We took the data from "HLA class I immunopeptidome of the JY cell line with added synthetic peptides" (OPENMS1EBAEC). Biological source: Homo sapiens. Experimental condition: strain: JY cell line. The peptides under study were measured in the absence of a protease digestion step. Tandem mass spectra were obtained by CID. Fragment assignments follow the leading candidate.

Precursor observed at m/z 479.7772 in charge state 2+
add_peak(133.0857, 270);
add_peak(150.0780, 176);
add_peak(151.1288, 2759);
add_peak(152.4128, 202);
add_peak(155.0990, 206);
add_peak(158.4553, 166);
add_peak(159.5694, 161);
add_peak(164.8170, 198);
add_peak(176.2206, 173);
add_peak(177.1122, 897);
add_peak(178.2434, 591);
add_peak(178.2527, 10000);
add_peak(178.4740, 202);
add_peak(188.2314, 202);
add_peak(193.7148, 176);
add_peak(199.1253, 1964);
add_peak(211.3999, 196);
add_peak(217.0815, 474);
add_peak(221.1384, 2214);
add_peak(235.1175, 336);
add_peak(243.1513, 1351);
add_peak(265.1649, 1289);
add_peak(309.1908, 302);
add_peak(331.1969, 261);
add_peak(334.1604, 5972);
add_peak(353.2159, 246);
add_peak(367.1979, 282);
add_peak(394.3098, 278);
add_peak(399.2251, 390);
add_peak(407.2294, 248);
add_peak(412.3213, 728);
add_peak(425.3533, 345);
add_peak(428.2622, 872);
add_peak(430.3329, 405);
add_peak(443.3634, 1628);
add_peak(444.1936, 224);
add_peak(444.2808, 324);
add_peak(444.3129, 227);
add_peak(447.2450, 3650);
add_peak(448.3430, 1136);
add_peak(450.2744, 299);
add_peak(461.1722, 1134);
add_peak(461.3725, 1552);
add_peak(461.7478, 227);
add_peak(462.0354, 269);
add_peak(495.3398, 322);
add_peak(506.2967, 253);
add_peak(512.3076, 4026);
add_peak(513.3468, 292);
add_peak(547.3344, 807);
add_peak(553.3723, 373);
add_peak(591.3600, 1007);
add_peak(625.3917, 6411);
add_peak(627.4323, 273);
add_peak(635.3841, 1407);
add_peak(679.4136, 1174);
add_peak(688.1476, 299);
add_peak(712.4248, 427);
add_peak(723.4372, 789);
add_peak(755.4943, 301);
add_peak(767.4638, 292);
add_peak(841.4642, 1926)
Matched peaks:
334.1604 → y_3 +SEV
447.2450 → y_4 +L
399.2251 → b_4
512.3076 → b_5 +I
625.3917 → b_6 +L
712.4248 → b_7 +S
841.4642 → b_8 +E
Interpretation: ALVDILSEV
Reliability: good, 95%
Precursor mass error: +1.7 ppm; Matched intensity: 35%; Bond coverage: 5 of 8; Source protein: Myb-binding protein 1A (MYBBP1A, Q9BQG0); Precursor neutral mass: 957.540 Da